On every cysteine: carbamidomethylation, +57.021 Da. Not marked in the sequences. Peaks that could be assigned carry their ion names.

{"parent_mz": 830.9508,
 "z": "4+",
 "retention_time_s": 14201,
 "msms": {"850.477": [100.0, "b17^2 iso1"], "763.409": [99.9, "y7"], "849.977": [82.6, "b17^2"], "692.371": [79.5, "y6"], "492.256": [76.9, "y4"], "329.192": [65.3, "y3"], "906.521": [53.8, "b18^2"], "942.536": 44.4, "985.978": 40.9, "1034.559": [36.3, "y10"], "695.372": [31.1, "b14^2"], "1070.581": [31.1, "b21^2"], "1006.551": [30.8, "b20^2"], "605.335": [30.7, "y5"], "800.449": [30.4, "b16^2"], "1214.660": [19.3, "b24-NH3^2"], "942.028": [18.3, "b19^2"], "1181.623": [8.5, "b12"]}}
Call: IRVGSGGVMLPNHAPLVIAEQFGTLASLYPGR (confidence 0.90)
Calculated monoisotopic mass: 3319.7863 Da; Precursor mass error: -3.7 ppm; Bond coverage: 14 of 31; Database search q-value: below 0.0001; Precursor neutral mass: 3319.774 Da; Order taken from the database: I1-N12, H13-A14, P15-L16, G23-L25, P30-R32

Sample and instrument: The sample was sourced from Pseudomonas putida KT2440. Sample conditions: strain: PaW85 (KT2440 isogenic); material: whole cells; genotype: truA deletion; medium: M9 glucose + casamino acids; time: mid-log phase. The protein sample was treated with trypsin for digestion. Spectrometer: LTQ Orbitrap XL.